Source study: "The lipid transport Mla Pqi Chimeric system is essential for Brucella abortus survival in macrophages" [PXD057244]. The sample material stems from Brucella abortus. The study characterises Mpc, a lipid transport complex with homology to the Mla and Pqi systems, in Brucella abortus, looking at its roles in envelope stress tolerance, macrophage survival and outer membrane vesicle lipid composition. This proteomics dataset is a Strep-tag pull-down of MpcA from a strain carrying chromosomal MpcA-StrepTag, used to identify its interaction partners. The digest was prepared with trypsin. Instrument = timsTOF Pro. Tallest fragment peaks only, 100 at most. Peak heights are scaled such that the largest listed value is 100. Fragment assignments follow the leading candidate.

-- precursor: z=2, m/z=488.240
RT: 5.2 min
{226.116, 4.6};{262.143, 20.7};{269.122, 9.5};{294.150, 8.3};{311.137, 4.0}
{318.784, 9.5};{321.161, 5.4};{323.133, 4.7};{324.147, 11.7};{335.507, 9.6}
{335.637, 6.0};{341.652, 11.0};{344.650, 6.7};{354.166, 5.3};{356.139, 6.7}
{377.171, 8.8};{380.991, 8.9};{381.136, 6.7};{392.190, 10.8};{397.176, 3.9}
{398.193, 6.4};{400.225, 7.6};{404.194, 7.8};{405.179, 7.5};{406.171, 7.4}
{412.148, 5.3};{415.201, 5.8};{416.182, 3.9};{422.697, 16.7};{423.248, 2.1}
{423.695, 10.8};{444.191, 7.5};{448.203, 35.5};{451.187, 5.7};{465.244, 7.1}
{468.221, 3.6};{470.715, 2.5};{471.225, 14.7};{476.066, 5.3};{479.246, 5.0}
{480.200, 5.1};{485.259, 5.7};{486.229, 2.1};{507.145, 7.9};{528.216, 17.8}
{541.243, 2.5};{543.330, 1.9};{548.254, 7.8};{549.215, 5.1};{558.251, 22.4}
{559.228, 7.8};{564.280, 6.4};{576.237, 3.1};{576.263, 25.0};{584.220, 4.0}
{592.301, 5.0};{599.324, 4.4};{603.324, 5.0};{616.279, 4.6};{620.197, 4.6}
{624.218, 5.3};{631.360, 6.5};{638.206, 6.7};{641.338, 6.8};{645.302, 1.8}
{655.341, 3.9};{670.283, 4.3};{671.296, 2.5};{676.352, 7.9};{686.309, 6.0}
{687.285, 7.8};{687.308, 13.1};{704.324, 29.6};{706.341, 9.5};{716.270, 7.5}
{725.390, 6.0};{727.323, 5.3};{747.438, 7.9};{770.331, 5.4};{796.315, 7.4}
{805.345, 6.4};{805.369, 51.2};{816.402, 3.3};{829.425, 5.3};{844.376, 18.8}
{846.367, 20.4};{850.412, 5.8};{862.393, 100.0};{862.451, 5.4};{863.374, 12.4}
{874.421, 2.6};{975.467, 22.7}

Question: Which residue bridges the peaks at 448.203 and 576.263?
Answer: Peak-to-peak difference 128.060; matches glutamine (Q), residue mass 128.059.

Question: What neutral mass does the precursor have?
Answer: Mass (neutral) 974.465 Da, computed as (m/z − 1.00728) × 2.

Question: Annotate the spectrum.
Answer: y8+ 862.393; y7+ 805.369; y4+ 448.203; y6+ 704.324; y5+ 576.263; y5-H2O+ 558.251; y2+ 262.143; y8-H2O+ 844.376; y8-H2O++ 422.697; y3+ 377.171; y5-NH3+ 559.228; y6-NH3+ 687.285; b4+ 400.225; y6-H2O+ 686.309; b6+ 599.324

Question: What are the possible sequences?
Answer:
1. IGTQQADDK (0.99)

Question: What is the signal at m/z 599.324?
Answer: The ion b6+ gives the peak at m/z 599.324; it corresponds to the first 6 residues (IGTQQA), charge 1+.

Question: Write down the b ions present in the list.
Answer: b4 and b6.